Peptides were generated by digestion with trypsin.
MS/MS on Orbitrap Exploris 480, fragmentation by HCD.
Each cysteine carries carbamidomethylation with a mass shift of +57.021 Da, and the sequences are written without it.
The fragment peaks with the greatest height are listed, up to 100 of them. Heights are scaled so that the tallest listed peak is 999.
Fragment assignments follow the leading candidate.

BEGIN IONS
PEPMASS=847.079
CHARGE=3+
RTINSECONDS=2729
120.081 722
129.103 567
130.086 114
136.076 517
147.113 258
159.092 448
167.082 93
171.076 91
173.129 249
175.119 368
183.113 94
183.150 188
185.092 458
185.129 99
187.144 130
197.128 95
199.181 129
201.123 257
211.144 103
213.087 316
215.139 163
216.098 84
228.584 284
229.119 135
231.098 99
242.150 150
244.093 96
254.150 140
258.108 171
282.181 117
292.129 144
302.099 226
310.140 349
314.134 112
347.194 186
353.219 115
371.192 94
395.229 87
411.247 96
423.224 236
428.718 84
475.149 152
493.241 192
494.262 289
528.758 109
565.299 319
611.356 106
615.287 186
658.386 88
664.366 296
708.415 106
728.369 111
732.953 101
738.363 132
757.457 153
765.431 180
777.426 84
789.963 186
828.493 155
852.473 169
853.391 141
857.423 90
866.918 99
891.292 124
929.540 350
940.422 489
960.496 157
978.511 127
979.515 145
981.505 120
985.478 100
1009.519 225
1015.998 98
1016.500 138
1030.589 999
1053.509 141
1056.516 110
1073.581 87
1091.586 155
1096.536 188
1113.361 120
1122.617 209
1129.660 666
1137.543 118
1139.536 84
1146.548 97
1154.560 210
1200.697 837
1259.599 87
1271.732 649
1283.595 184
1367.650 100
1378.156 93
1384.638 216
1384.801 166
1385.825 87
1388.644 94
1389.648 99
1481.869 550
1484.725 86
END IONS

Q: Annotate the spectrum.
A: 129.103 -> y1-H2O, 130.086 -> y1-NH3, 136.076 -> imm(Y), 147.113 -> y1, 159.092 -> imm(W), 216.098 -> b2, 347.194 -> y3, 615.287 -> b6, 728.369 -> b7, 738.363 -> y6, 853.391 -> y7, 940.422 -> y8, 985.478 -> b9, 1053.509 -> y9, 1056.516 -> b10, 1137.543 -> y10-NH3, 1154.560 -> y10, 1283.595 -> y11, 1367.650 -> b13-H2O, 1384.638 -> y12

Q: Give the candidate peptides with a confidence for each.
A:
1) QSWAAALQEAVTETLSDYEVAEK (very strong, 98%)